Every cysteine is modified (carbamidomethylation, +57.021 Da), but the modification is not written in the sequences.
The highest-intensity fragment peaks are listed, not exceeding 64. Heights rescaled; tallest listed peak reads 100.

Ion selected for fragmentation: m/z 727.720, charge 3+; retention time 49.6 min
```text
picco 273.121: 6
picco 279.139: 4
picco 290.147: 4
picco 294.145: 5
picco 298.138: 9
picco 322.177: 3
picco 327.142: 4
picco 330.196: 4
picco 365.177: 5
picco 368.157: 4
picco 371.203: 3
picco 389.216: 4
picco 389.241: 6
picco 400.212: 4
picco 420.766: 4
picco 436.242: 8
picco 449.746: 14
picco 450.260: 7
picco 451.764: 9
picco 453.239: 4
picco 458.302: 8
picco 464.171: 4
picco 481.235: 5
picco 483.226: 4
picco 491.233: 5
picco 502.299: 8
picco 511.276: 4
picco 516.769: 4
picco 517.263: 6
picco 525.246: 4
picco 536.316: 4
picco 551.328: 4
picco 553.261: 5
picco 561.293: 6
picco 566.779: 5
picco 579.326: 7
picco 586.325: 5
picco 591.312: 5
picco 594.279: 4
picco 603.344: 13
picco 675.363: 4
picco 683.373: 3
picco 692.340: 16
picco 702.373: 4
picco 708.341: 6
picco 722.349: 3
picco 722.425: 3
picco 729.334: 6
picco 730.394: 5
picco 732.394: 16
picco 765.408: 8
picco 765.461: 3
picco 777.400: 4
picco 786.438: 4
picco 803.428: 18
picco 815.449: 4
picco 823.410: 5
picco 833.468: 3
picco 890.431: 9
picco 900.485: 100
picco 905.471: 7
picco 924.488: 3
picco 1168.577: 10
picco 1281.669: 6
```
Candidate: SVLHAAWSASTGLPAETLVDR
Certainty: 0.99
PTMs: none; Elemental formula: C96H153N27O31; Share of listed intensity explained: 49%; Bonds covered: 11 of 20; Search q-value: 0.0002; Source protein: Predicted protein (LOC123406032, F2D5T2); Species: Hordeum vulgare; Precursor neutral mass: 2180.138 Da
Ion assignments: 273.12 [y2-NH3+] | 290.15 [y2+] | 298.14 [internal-PAE] | 371.20 [y3-H2O+] | 389.22 [y3+] | 453.24 [b9-H2O++] | 502.30 [y4+] | 551.33 [a6+] | 579.33 [b6+] | 586.33 [y11++] | 603.34 [y5+] | 732.39 [y6+] | 765.41 [b7+] | 803.43 [y7+] | 900.49 [y8+] | 905.47 [b9-H2O+] | 1168.58 [b12+] | 1281.67 [b13+]

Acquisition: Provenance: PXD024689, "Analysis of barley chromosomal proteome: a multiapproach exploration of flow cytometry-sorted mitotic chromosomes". The sample was obtained from Hordeum vulgare. Experimental condition: strain: Morex. Protease: trypsin. Spectra from maXis.